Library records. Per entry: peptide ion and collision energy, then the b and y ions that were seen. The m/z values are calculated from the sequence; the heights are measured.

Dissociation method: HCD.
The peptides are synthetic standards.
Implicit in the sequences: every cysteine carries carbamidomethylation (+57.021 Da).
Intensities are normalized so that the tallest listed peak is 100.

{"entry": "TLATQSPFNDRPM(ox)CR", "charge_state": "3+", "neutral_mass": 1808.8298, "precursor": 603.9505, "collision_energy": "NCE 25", "mz_values": [175.119,215.139,286.176,368.173,387.224,556.242,579.238,604.769,648.285,664.833,712.314,735.339,762.838,798.356,850.366,854.898], "intensity_values": [4,27,6,1,3,1,3,15,28,3,26,4,43,100,2,2], "ion": ["y1","b2","b3","y5 2+","b4","y8 2+","y4","y9 2+","y10 2+","b12 2+","y11 2+","y5","y12 2+","y13 2+","y6","y14 2+"]}

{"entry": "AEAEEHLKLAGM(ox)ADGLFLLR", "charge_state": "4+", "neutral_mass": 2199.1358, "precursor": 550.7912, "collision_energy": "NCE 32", "mz_values": [175.119,201.087,201.147,272.124,274.681,288.203,331.223,401.287,511.269,548.355,575.299,638.321,648.816,661.440,667.268,667.359,684.335,710.373,718.461,741.848,770.359,780.352,826.901,833.488,904.525,908.447,1092.568,1149.590], "intensity_values": [16,31,1,4,8,25,1,50,1,100,1,5,4,7,3,9,6,4,28,4,13,5,5,11,4,2,2,1], "ion": ["y1","b2","y3 2+","b3","y4 2+","y2","y5 2+","y3","b9 2+","y4","b11 2+","b18 3+","b12 2+","y5","b6","y18 3+","b13 2+","y19 3+","y6","b14 2+","b15 2+","b7","b16 2+","y7","y8","b8","b10","b11"]}

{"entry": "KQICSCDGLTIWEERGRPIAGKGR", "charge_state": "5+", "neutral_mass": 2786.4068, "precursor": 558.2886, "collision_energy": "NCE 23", "mz_values": [175.119,257.161,265.641,309.157,370.245,446.686,475.197,504.611,530.276,531.739,542.306,575.988,582.263,613.683,617.308,632.690,671.033,724.376,753.387,777.338,949.387], "intensity_values": [3,2,2,4,10,4,5,10,9,4,21,100,3,17,7,44,41,10,4,2,8], "ion": ["y1","b2","b4 2+","b5 2+","b3","b7 2+","b8 2+","y13 3+","b4","b9 2+","y14 3+","y15 3+","b10 2+","y16 3+","b5","y17 3+","y18 3+","y19 3+","y20 3+","b6","b8"]}

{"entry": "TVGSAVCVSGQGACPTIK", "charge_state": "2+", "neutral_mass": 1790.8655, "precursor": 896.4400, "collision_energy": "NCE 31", "mz_values": [147.113,201.123,258.145,260.197,416.214,458.297,515.282,618.328,639.302,689.365,746.387,874.445,931.467,1018.499,1117.567,1277.598,1376.666,1447.703], "intensity_values": [14,24,16,8,19,54,10,18,5,14,28,9,44,100,37,97,35,13], "ion": ["y1","b2","b3","y2","b5","y4","b6","y5","y12 2+","y6","y7","y8","y9","y10","y11","y12","y13","y14"]}

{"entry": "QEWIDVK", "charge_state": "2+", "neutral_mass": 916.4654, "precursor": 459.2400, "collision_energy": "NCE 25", "mz_values": [147.113,237.650,246.181,258.108,330.689,361.208,444.188,474.292,557.272,660.372,672.299,771.367,789.414], "intensity_values": [26,1,100,10,17,54,4,33,1,34,3,1,4], "ion": ["y1","y4 2+","y2","b2","y5 2+","y3","b3","y4","b4","y5","b5","b6","y6"]}

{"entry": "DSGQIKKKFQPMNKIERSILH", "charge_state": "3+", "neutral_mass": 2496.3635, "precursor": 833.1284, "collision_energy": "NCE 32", "mz_values": [156.077,203.066,260.088,269.161,388.146,443.261,469.277,498.303,501.230,516.795,555.325,580.825,620.845,625.378,629.351,669.372,694.871,733.401,751.893,754.421,757.420,806.935,815.940,867.505,870.983,872.482,885.515,935.030,937.004,995.600,999.078,1032.584,1055.620,1058.570,1109.643,1115.112,1160.642,1171.654,1240.683,1337.736], "intensity_values": [100,12,2,17,33,1,2,2,10,1,3,8,2,7,4,23,9,2,5,12,6,7,6,20,12,3,4,18,3,8,22,3,8,2,13,11,7,25,3,12], "ion": ["y1","b2","b3","y2","b4","b8 2+","y4","y8 2+","b5","b9 2+","y9 2+","b10 2+","y10 2+","y5","b11 2+","y11 2+","b12 2+","y12 2+","b13 2+","y6","b7","y13 2+","b14 2+","y7","y14 2+","b15 2+","b8","y15 2+","b16 2+","y8","y16 2+","b9","y17 2+","b18 2+","y9","b19 2+","b10","b20 2+","y10","y11"]}

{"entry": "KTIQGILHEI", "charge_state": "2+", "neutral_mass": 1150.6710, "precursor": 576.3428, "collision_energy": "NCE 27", "mz_values": [132.102,230.150,343.234,398.203,446.274,510.795,511.287,624.372,641.398,681.393,754.482,809.452,891.541,922.536,1023.583], "intensity_values": [10,11,10,29,66,100,49,7,12,24,31,18,25,26,37], "ion": ["y1","b2","b3","y3","b8 2+","b9 2+","y4","y5","b6","y6","b7","y7","b8","y8","y9"]}

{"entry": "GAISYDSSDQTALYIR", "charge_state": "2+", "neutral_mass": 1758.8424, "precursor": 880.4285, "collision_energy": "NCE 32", "mz_values": [129.066,175.119,242.150,288.203,329.182,451.266,564.350,577.296,607.272,635.388,694.304,716.341,736.435,864.494,896.363,979.521,1066.553,1153.585,1268.612,1431.675,1518.707], "intensity_values": [3,24,23,17,20,36,21,1,2,22,1,2,26,48,1,40,53,94,100,50,64], "ion": ["b2","y1","b3","y2","b4","y3","y4","y10 2+","b6","y5","b7","y12 2+","y6","y7","b9","y8","y9","y10","y11","y12","y13"]}

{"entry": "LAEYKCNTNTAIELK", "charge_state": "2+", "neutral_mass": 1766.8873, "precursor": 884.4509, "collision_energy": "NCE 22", "mz_values": [260.197,389.239,477.234,605.329,727.869,754.856,792.390,811.398,1163.573,1379.662], "intensity_values": [71,33,30,22,100,32,79,90,92,51], "ion": ["y2","y3","b4","b5","y12 2+","b13 2+","y13 2+","b14 2+","y10","b12"]}

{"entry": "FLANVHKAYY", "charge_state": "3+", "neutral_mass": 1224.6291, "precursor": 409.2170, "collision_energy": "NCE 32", "mz_values": [182.081,261.160,332.197,341.171,345.145,390.706,405.735,446.240,447.727,483.246,539.788,544.277,681.336,780.404,894.447,965.484], "intensity_values": [100,14,3,14,27,14,1,2,18,31,8,36,52,11,8,4], "ion": ["y1","b2","b3","y5 2+","y2","y6 2+","b7 2+","b4","y7 2+","y8 2+","y9 2+","y4","y5","y6","y7","y8"]}

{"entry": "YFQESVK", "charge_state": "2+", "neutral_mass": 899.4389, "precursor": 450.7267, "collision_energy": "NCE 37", "mz_values": [147.113,246.181,311.139,333.213,369.195,439.198,462.256,590.314,737.383], "intensity_values": [100,36,10,95,2,2,58,54,63], "ion": ["y1","y2","b2","y3","y6 2+","b3","y4","y5","y6"]}

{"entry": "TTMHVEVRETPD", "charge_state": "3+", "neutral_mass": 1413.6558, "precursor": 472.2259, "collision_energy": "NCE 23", "mz_values": [134.045,203.103,231.098,332.145,350.160,471.202,477.745,541.267,542.266,570.270,592.790,606.788,617.289,657.311,699.313,716.357,845.400,944.468,1083.525], "intensity_values": [1,10,42,2,1,4,3,11,15,3,100,41,3,30,2,4,8,7,2], "ion": ["y1","b2","y2","y3","b6 2+","b4","b8 2+","y9 2+","b9 2+","b5","b10 2+","y10 2+","y5","y11 2+","b6","y6","y7","y8","b9"]}